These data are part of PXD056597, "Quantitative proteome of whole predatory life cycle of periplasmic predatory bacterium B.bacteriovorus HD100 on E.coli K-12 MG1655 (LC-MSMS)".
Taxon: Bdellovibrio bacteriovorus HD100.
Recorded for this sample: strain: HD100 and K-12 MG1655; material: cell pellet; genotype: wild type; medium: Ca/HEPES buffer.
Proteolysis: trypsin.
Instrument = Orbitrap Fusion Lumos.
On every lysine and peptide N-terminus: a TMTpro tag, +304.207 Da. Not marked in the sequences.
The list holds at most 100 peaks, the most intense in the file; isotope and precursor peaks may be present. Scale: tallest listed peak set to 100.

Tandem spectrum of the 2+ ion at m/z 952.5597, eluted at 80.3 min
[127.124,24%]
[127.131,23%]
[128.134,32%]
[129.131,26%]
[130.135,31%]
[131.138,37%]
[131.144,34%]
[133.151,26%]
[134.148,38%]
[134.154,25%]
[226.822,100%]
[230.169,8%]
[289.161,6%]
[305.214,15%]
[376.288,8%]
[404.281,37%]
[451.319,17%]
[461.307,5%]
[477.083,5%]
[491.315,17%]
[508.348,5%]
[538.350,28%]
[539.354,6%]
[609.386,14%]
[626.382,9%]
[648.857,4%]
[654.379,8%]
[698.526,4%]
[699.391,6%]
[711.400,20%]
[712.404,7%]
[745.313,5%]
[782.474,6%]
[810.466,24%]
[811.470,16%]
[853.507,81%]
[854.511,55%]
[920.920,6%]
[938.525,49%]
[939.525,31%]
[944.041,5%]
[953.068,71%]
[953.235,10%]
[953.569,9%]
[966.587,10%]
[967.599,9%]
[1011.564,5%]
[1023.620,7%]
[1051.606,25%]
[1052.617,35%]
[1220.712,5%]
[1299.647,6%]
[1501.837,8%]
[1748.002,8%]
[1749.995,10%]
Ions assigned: 451.32 (y1 +K); 538.35 (y2 +S); 609.39 (y3 +A); 853.51 (y5 +PF); 966.59 (y6 +I); 404.28 (b1 +V); 491.32 (b2 +S); 654.38 (b3 +Y); 711.40 (b4 +G); 810.47 (b5 +V); 938.53 (b6 +Q); 1051.61 (b7 +I); 376.29 (a1); 626.38 (a3); 782.47 (a5); 944.04 (parent-NH3++); 305.21 (tag ion); 127.12 (tag reporter); 127.13 (tag reporter); 128.13 (tag reporter); 129.13 (tag reporter); 130.14 (tag reporter); 131.14 (tag reporter); 131.14 (tag reporter); 133.15 (tag reporter); 134.15 (tag reporter); 134.15 (tag reporter); 539.35 (y2 iso1); 712.40 (b4 iso1); 811.47 (b5 iso1); 854.51 (y5 iso1); 939.53 (b6 iso1); 967.60 (y6 iso1)
Potential peptides:
1) VSYGVQIPFASK (prob. 0.99)
Modified residues: only the fixed ones; Molecular formula: C77[13C]14H144N16[15N]4O23; Calculated monoisotopic mass: 1903.1064 Da; Error: -0.8 ppm; Intensity explained: 71%; Bond coverage: 10 of 11; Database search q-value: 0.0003; Protein match: Signal peptidase I (B9G79_14245, A0A1Z3NB38); Protein positions: 51-62; Organism: Bdellovibrio bacteriovorus